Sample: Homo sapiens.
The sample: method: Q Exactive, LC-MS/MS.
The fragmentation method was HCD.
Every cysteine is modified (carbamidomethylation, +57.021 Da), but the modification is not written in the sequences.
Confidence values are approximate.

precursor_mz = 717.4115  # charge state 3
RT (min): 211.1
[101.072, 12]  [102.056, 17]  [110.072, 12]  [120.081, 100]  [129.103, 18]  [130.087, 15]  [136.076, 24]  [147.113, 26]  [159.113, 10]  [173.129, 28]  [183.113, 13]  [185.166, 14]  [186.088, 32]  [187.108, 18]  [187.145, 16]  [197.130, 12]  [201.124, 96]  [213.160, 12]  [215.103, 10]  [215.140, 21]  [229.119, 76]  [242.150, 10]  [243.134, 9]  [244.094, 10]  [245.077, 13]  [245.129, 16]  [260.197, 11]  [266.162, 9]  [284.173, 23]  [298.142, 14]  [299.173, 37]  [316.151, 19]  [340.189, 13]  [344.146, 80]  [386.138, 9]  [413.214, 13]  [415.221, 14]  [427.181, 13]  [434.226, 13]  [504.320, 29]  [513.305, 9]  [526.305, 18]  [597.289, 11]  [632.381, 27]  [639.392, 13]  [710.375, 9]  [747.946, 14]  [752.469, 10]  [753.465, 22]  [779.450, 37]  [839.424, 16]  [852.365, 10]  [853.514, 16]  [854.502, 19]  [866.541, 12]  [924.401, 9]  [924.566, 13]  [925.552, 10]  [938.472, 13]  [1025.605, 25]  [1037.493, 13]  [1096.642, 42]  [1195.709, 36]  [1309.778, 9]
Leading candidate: VEDVTLGQIVATATLIIEHK
Posterior probability: 99%
Runners-up: n/a
Mods: none
Formula: C96H164N24O31
Precursor error: +6.1 ppm
Share of listed intensity explained: 60%
Species: Homo sapiens
What each peak is: [(201.124, "a2"), (344.146, "b3"), (229.119, "b2"), (1096.642, "y10"), (299.173, "internal LGQ"), (1195.709, "y11"), (186.088, "internal GQ"), (147.113, "y1"), (1025.605, "y9"), (284.173, "y2"), (215.140, "internal TL"), (854.502, "y16²⁺"), (316.151, "a3"), (129.103, "y1-H2O"), (526.305, "y4"), (187.108, "internal DV-CO"), (102.056, "Imm-E"), (187.145, "internal TL-CO"), (853.514, "y7"), (130.087, "y1-NH3"), (185.166, "internal IV-CO"), (639.392, "y5"), (245.077, "internal ED"), (413.214, "y3"), (101.072, "Imm-Q"), (197.130, "internal TL-H2O"), (110.072, "Imm-H"), (213.160, "internal IV"), (752.469, "y6"), (215.103, "internal DV"), (242.150, "internal QI"), (513.305, "y9²⁺"), (266.162, "y2-H2O"), (243.134, "internal IE")]